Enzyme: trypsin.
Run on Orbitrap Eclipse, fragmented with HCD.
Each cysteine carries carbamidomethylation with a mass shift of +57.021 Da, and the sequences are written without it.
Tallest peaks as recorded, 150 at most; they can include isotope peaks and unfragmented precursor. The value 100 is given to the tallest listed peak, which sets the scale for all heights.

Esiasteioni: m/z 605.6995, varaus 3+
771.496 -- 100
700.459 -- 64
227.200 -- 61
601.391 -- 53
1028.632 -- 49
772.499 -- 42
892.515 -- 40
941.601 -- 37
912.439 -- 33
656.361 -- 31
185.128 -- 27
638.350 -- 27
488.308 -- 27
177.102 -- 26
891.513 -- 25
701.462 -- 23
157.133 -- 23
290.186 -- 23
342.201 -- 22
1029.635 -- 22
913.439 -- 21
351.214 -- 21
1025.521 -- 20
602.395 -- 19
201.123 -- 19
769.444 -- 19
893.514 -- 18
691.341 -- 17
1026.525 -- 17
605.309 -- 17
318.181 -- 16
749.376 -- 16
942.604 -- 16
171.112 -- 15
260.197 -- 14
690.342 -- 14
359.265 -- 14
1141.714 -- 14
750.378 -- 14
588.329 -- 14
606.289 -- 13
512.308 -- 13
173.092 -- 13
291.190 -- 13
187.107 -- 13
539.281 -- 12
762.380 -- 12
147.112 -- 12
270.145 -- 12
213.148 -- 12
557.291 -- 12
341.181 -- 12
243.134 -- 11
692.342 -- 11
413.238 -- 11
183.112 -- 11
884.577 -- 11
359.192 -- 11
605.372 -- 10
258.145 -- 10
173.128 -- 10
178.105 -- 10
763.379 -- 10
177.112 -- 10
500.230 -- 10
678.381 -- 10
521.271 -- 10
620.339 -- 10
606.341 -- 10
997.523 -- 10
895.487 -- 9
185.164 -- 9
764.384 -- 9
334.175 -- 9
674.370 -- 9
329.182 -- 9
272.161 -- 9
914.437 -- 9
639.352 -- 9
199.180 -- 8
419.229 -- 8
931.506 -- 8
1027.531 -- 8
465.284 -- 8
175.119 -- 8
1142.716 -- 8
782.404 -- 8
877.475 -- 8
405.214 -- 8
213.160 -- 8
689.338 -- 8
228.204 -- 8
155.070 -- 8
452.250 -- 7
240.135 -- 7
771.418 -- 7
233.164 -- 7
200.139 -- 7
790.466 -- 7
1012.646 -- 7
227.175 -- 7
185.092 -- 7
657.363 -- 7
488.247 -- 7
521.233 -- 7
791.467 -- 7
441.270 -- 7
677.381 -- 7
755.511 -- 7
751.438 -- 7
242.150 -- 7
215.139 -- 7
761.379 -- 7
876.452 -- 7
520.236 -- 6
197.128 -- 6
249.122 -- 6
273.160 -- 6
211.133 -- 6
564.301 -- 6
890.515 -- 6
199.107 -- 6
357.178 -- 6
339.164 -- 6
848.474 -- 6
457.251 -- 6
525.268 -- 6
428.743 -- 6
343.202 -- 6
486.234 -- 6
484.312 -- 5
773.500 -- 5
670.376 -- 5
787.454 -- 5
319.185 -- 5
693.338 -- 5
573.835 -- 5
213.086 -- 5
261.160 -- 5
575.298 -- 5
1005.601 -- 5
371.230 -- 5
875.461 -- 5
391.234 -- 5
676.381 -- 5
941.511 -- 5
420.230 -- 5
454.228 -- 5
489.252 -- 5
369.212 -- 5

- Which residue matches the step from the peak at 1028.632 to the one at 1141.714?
  The gap amounts to 113.082; the matching residue is leucine or isoleucine (L/I) at residue mass 113.084.

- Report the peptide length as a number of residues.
  18 residues long.

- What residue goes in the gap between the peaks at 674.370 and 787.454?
  The peaks are 113.084 apart, matching leucine or isoleucine (L/I) with residue mass 113.084.

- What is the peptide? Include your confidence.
  IATTTSVLSGLAVLEVIK (99%)

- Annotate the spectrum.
  771.496 y(7) | 700.459 y(6) | 601.391 y(5) | 1028.632 y(10) | 772.499 y(7) M+1 | 941.601 y(9) | 656.361 b(7)-H2O | 185.128 b(2) | 488.308 y(4) | 701.462 y(6) M+1 | 157.133 a(2) | 342.201 int. VLE | 1029.635 y(10) M+1 | 602.395 y(5) M+1 | 769.444 b(8)-H2O | 942.604 y(9) M+1 | 260.197 y(2) | 359.265 y(3) | 1141.714 y(11) | 147.112 y(1) | 557.291 b(6)-H2O | 413.238 int. AVLE | 884.577 y(8) | 258.145 int. LSG | 674.370 b(7) | 329.182 int. SGLA | 931.506 b(10) | 1142.716 y(11) M+1 | 240.135 int. LSG-H2O | 657.363 b(7)-H2O M+1 | 441.270 int. VLEV | 242.150 int. GLA | 343.202 int. VLE M+1 | 773.500 y(7) M+2 | 787.454 b(8) | 575.298 b(6) | 371.230 int. LSGL | 369.212 b(4)-H2O

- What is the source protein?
  E1 ubiquitin-activating enzyme (Uba1, Q8T0L3), residues 1033 to 1050.

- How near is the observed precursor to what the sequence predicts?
  The calculated m/z is 605.6994, so the error is +0.1 ppm.

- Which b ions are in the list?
  b2, b6, b7, b8 and b10.

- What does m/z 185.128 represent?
  m/z 185.128: b(2), the first 2 residues (IA), charge 1+.